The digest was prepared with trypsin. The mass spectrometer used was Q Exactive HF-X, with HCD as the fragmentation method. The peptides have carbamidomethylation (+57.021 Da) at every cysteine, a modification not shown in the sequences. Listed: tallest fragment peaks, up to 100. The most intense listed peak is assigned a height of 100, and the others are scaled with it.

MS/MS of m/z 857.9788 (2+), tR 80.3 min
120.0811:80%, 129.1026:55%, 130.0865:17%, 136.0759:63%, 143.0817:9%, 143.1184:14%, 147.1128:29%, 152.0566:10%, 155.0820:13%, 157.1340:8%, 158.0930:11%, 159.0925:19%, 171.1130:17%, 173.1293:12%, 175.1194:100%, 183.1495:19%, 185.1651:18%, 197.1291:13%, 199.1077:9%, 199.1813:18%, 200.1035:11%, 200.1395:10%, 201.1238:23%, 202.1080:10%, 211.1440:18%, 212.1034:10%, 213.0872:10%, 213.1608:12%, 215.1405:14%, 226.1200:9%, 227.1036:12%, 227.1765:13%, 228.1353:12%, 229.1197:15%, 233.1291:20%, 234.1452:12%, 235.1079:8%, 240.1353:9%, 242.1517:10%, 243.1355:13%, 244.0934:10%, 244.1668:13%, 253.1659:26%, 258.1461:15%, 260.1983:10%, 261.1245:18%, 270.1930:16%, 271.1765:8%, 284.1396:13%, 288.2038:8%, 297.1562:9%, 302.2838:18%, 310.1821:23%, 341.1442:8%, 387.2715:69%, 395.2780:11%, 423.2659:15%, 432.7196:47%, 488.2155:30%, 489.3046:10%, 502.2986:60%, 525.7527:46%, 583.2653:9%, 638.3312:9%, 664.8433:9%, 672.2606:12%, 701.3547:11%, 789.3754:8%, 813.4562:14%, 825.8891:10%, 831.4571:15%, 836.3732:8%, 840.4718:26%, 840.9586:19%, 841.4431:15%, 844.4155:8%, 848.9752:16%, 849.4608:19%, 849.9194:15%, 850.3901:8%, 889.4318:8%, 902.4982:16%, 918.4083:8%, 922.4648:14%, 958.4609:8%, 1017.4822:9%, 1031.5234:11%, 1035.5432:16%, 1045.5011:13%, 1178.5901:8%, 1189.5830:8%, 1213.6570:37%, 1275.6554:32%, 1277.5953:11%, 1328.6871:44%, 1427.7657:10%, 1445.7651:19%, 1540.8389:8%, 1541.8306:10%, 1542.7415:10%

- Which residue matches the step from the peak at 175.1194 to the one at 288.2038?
  The match is leucine or isoleucine (L/I): gap 113.0844, residue mass 113.0841.

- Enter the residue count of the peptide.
  Length: 15 residues.

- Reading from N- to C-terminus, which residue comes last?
  Residue: arginine (R).

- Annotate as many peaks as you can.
  y(1) +R (175.1194) | y(2) +L (288.2038) | y(3) +V (387.2715) | y(4) +D (502.2986) | y(7) +TID (831.4571) | y(8) +A (902.4982) | y(9) +E (1031.5234) | y(10) +F (1178.5901) | y(11) +P (1275.6554) | y(11)^2 (638.3312) | y(13) +GL (1445.7651) | b(2) +LR (270.1930) | b(7) (813.4562) | b(11) (1213.6570) | b(12) +D (1328.6871) | b(12)^2 (664.8433) | b(13) +V (1427.7657) | b(14) +L (1540.8389) | y(1)-NH3 (158.0930) | y(2)-NH3 (271.1765) | b(2)-NH3 (253.1659) | b(3)-NH3 (310.1821) | b(4)-NH3 (423.2659) | precursor-H2O^2 (848.9752) | precursor-NH3^2 (849.4608) | immonium F (120.0811) | b(14) 13C (1541.8306)

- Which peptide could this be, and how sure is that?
  - LRGLPFEATIDDVLR | 99%